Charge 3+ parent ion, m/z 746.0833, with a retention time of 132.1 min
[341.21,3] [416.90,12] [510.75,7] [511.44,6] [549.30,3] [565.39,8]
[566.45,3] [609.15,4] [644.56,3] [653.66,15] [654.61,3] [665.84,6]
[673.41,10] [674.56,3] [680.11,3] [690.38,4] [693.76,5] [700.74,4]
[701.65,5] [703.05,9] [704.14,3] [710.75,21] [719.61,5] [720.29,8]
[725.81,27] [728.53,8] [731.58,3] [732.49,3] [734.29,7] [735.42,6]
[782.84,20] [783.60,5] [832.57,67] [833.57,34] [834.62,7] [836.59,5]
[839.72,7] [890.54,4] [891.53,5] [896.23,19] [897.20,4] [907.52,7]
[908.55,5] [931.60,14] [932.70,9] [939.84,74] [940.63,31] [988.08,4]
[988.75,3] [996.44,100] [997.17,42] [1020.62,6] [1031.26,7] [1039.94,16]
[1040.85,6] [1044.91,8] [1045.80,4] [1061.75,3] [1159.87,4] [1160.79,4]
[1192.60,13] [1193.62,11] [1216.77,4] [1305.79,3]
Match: (cam)-TSISNIYAIGDIVPGLPLAHK
P(correct): 80%
Runners-up: none of these (20%)
Measured neutral mass: 2235.228 Da
Assigned peaks: 341.21 b3-H2O, 416.90 y8++, 565.39 y5, 566.45 y5 M+1, 609.15 y12++, 653.66 b12++, 673.41 b6, 674.56 b6 M+1, 703.05 b13++, 782.84 y15++, 832.57 y8, 833.57 y8 M+1, 890.54 b8-NH3, 896.23 y17++, 907.52 b8, 908.55 b8 M+1, 931.60 y9, 932.70 y9 M+1, 939.84 y18++, 996.44 y19++, 1020.62 b9, 1039.94 y20++, 1159.87 y11, 1160.79 y11 M+1, 1192.60 b11, 1193.62 b11 M+1, 1216.77 y12, 1305.79 b12

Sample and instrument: Sampled organism(s): Staphylococcus aureus subsp. aureus str. Newman. Peptides were generated by digestion with trypsin. Method used for fragmentation: CID. Fragment tolerance: 0.5 m/z.